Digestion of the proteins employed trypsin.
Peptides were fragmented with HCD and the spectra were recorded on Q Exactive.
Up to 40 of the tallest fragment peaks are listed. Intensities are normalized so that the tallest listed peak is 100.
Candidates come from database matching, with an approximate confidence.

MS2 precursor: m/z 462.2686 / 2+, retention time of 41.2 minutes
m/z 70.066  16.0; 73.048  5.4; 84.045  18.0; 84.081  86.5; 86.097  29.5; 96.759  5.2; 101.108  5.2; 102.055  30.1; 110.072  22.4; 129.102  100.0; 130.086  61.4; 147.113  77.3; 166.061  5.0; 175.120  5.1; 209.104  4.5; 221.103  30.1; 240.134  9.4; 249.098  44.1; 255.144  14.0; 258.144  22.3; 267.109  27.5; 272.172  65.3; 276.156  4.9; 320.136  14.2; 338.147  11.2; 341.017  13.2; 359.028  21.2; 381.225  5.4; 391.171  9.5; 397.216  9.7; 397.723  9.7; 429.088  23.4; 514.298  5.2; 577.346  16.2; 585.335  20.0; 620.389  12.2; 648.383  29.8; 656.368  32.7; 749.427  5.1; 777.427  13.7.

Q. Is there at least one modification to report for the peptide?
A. Affirmative: cyclisation to pyroglutamate on the N-terminus.

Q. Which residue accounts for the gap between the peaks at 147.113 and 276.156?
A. The gap equals 129.043 and corresponds to glutamate (E), which has a residue mass of 129.043.

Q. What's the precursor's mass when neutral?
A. 922.523 Da. Working: subtract the proton mass 1.00728 from the m/z, then multiply by 2.

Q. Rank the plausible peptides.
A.
- [-17.0265]-QLRPVAEK, probability 99%

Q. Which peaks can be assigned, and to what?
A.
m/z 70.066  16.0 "imm. P"; 73.048  5.4 "?"; 84.045  18.0 "a1"; 84.081  86.5 "imm. K-NH3"; 86.097  29.5 "imm. L/I"; 96.759  5.2 "?"; 101.108  5.2 "imm. K"; 102.055  30.1 "imm. E"; 110.072  22.4 "?"; 129.102  100.0 "y1-H2O"; 130.086  61.4 "y1-NH3"; 147.113  77.3 "y1"; 166.061  5.0 "?"; 175.120  5.1 "?"; 209.104  4.5 "?"; 221.103  30.1 "?"; 240.134  9.4 "?"; 249.098  44.1 "?"; 255.144  14.0 "?"; 258.144  22.3 "y2-H2O"; 267.109  27.5 "?"; 272.172  65.3 "?"; 276.156  4.9 "y2"; 320.136  14.2 "?"; 338.147  11.2 "?"; 341.017  13.2 "?"; 359.028  21.2 "?"; 381.225  5.4 "b3"; 391.171  9.5 "?"; 397.216  9.7 "?"; 397.723  9.7 "?"; 429.088  23.4 "?"; 514.298  5.2 "?"; 577.346  16.2 "b5"; 585.335  20.0 "?"; 620.389  12.2 "a6"; 648.383  29.8 "b6"; 656.368  32.7 "?"; 749.427  5.1 "a7"; 777.427  13.7 "b7".

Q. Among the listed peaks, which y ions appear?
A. y1 and y2.

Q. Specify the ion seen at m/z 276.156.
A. The signal at m/z 276.156 corresponds to y2, namely the last 2 residues (EK), charge 1+.

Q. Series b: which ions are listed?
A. b3, b5, b6 and b7.

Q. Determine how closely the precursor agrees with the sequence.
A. The error is -1.0 ppm relative to the theoretical m/z of 462.2691.